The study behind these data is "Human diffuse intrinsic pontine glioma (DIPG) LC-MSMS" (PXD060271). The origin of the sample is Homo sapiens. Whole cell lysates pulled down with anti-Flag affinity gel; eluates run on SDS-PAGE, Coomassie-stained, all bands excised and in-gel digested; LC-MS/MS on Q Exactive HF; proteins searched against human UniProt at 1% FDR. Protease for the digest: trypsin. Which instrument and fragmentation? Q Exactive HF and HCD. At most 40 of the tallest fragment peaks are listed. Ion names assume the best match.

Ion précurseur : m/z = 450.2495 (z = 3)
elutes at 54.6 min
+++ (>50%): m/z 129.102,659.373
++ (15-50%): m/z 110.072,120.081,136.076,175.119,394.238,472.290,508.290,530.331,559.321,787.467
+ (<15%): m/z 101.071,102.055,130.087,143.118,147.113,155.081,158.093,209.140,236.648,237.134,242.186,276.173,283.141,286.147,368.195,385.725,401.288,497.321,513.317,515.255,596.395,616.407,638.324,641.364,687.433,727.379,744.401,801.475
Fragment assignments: 175.119 y1 +R; 472.290 y4 +PLS; 236.648 y4++; 559.321 y5 +S; 744.401 y7 +GQ; 237.134 b2 +HV; 508.290 b5 +TLG; 158.093 y1-NH3; 727.379 y7-NH3; 209.140 a2; 283.141 internal PGQ; 101.071 Imm-Q; 110.072 Imm-H
Peptide candidates:
1. HVTLGPGQSPLSR: 99%
PTMs: none
Formula: C58H97N19O18
Precursor mass error: +0.6 ppm
Bonds covered: 6 of 12
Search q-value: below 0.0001
From protein: Synemin (SYNM, O15061)
Location: 1173-1185
Observed mass: 1347.727 Da
Residues the ladder does not order: H1-V2, T3-G5, G7-Q8, P10-S12